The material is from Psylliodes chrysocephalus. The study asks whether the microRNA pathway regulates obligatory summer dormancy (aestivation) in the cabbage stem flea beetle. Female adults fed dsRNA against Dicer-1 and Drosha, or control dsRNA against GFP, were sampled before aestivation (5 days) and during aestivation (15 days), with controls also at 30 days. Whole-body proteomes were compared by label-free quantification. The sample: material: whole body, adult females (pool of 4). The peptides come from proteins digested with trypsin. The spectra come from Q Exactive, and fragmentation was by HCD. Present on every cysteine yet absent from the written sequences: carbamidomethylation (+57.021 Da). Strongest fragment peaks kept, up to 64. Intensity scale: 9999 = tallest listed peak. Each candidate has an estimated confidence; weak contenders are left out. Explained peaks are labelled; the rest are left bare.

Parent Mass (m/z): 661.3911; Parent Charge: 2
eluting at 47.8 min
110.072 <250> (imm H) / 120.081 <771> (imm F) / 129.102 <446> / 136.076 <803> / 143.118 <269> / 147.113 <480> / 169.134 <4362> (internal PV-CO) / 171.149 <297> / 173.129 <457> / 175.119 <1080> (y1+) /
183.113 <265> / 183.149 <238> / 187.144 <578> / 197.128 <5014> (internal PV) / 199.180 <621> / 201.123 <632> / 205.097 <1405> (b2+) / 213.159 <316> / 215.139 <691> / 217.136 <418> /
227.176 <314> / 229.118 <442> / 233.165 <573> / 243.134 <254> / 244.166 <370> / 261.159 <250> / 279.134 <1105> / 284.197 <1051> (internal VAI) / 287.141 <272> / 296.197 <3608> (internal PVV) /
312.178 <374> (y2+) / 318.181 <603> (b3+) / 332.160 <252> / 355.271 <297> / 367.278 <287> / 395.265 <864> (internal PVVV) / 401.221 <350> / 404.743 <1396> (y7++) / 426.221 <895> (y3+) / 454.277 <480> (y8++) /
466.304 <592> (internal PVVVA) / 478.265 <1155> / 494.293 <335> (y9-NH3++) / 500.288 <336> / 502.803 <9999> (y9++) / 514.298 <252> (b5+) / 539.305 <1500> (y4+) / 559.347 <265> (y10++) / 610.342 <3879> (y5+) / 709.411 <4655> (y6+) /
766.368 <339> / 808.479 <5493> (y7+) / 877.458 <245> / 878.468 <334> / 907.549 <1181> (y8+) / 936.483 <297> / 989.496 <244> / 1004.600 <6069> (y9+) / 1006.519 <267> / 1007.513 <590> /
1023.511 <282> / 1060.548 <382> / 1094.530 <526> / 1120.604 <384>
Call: FGIPVVVAINHR
Estimated confidence: 0.99
Calculated mass: 1320.7666 Da | Mass error: +0.8 ppm | Intensity explained: 77% | Bonds covered: 10 of 11 | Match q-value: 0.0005